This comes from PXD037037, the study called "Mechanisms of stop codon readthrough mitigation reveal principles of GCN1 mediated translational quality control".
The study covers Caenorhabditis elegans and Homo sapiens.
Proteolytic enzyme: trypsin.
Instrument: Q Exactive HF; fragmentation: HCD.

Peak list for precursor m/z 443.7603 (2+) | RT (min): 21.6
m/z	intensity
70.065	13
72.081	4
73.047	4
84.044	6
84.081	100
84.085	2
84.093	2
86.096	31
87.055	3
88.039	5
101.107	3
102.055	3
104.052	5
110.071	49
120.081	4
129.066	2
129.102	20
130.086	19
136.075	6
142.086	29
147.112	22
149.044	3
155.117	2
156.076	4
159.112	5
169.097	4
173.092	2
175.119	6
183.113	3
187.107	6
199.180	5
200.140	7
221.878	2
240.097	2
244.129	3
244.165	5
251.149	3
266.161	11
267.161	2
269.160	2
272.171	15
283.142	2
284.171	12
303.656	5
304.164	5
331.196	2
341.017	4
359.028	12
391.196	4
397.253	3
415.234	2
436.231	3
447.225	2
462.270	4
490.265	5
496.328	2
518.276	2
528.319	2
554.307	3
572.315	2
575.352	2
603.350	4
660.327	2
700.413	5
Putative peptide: K[Carboxymethyl]GFVLHK (0.75)
Measured neutral mass: 885.506 Da
Matched peaks:
imm(V)	72.081
imm(K-NH3)	84.081
imm(L/I)	86.096
imm(K)	101.107
imm(H)	110.071
imm(F)	120.081
y1-H2O	129.102
y1-NH3	130.086
y1	147.112
a1	159.112
b2	244.129
y2-H2O	266.161
y2	284.171
internal GFV	304.164
b3	391.196
y3	397.253
a4	462.270
b4	490.265
y4	496.328
a5	575.352
b5	603.350
y6	700.413